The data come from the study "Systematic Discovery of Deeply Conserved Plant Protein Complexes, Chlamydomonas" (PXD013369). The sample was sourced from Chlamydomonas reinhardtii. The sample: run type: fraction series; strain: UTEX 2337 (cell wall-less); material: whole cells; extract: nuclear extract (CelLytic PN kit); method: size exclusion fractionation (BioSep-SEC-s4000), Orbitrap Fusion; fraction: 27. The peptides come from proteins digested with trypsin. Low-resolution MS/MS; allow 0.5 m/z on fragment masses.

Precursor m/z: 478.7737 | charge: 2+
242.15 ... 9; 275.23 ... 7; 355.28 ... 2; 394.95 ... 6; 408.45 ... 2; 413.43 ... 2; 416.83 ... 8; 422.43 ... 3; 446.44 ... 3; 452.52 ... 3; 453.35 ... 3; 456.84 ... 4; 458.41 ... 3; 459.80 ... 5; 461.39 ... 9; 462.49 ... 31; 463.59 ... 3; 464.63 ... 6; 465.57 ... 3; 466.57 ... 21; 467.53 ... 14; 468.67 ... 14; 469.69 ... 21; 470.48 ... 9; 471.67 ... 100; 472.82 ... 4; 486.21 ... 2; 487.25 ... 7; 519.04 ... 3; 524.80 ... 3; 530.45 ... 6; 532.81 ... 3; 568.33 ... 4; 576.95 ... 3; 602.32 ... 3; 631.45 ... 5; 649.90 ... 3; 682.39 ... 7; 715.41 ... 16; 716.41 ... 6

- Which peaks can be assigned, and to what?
  275.23 (y2); 487.25 (y4); 602.32 (y5); 715.41 (y6); 242.15 (b2); 355.28 (b3); 682.39 (b6); 453.35 (b4-NH3); 469.69 (precursor-H2O²⁺); 716.41 (y6 13C)

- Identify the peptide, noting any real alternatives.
  #1 LQIDPDKK: 0.99